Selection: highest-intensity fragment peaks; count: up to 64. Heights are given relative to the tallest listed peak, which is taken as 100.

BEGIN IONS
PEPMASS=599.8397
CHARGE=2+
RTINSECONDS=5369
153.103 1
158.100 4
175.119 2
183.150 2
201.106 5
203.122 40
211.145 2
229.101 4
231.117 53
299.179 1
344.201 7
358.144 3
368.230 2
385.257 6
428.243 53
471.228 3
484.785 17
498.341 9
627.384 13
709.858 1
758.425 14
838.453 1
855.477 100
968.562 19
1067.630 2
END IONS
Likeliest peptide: MVLPMELPIR
Confidence: secure
PTMs: none | Formula: C54H95N13O13S2 | Precursor error: +2.9 ppm | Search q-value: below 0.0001 | Protein: Cytochrome c oxidase subunit 2 (COX2, Q8WBA9) | Taxon: Cricetulus griseus | Order not shown by the fragments: P8-I9
Identified fragments: 855.477 y7, 428.243 y7 2+, 231.117 b2, 203.122 a2, 968.562 y8, 484.785 y8 2+, 758.425 y6, 627.384 y5, 498.341 y4, 344.201 b3, 385.257 y3, 201.106 int. PM-CO, 229.101 int. PM, 358.144 int. PME, 471.228 int. LPME, 1067.630 y9, 211.145 int. LP, 175.119 y1, 368.230 y3-NH3, 183.150 int. LP-CO, 838.453 y7-NH3

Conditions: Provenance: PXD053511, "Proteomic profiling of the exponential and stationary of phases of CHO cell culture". Species of origin: Cricetulus griseus. Sample conditions: strain: CHO-K1GS (non-antibody producing); material: cell pellet; medium: CD FortiCHO with 4 mM L-glutamine; treatment: cycloheximide before harvest; dose: 100 µg/ml for 5 min; time: 96 h (exponential phase). Peptides were produced with trypsin as the protease. Fragmentation by HCD; spectra measured on Orbitrap Eclipse.